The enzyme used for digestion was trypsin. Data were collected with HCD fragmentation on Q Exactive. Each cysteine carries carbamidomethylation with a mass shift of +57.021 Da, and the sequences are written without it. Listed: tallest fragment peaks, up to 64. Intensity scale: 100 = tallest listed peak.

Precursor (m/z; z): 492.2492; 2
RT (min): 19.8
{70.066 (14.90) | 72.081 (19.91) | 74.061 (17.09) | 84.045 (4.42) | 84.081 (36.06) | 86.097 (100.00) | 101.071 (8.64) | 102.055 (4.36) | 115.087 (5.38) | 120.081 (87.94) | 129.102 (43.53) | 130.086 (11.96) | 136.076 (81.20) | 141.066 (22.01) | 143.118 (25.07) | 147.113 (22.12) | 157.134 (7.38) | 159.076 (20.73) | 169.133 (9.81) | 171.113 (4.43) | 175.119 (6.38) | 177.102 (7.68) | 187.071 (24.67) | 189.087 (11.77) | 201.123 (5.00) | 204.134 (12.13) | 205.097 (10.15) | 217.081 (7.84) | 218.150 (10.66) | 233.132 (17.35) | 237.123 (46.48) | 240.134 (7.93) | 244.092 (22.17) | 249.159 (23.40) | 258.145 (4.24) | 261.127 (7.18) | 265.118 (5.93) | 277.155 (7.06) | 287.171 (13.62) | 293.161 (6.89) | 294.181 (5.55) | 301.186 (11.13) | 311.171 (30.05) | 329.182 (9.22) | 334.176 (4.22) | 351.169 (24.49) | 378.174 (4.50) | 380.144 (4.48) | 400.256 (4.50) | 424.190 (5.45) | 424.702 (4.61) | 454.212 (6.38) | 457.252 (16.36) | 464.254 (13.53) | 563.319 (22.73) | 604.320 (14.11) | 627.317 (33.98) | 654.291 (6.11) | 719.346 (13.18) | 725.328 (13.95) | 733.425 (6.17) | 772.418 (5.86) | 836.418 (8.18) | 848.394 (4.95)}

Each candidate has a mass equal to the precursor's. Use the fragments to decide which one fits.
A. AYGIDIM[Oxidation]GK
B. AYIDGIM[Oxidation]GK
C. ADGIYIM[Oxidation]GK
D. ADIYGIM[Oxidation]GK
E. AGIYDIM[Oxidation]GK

It's C: ADGIYIM[Oxidation]GK. b and y ion matches: 4 for A, 4 for B, 7 for C, 5 for D and 4 for E.

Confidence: 99%
Explained peaks: Imm-K-NH3 = 84.081, Imm-L/I = 86.097, y1-H2O = 129.102, y1-NH3 = 130.086, Imm-Y = 136.076, y1 = 147.113, a2 = 159.076, b2 = 187.071, y2 = 204.134, b3 = 244.092, y3-CH4SO = 287.171, internal GIY = 334.176, y3 = 351.169, y4-CH4SO = 400.256, internal YIM[Oxidation] = 424.190, y4 = 464.254, y5-CH4SO = 563.319, y5 = 627.317, y7-CH4SO = 733.425